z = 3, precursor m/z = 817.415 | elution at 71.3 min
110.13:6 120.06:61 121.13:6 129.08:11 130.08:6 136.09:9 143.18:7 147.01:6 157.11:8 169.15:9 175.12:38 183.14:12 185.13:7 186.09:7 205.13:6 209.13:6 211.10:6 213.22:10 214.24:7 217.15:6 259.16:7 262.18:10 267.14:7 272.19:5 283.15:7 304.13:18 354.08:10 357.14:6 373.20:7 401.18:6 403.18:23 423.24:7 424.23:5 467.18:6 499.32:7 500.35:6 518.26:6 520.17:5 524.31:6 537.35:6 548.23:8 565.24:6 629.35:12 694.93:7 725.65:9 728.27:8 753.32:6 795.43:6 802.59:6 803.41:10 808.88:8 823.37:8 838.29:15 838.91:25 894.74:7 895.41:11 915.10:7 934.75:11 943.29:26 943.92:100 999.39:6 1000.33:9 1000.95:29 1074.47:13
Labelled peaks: 175.12: y1 +R | 403.18: y3 +LD | 518.26: y4 +D | 694.93: y11++ | 838.91: y14++ +ASE | 895.41: y15++ +I | 943.92: y16++ +P | 629.35: y16+++ | 1000.95: y17++ +N | 157.11: b2 +VG | 304.13: b3 +F | 565.24: b5 +FN | 753.32: b13++ | 272.19: y2-H2O | 548.23: b5-NH3 | 823.37: b15-H2O++ | 129.08: a2 | 423.24: a4 | 1074.47: y9 or y18++ | 120.06: imm F
Peptide: VGFFNPIASEK[Carbamidomethyl]EEGTRLDLDR, moderate, 70%
Precursor neutral mass: 2449.223 Da

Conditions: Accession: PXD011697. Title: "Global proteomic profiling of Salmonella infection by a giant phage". Species: Salmonella phage SPN3US. The proteins underwent trypsin digestion. Data were collected on Orbitrap Fusion Lumos. Fragments were measured at unit resolution, so match them within 0.5 m/z.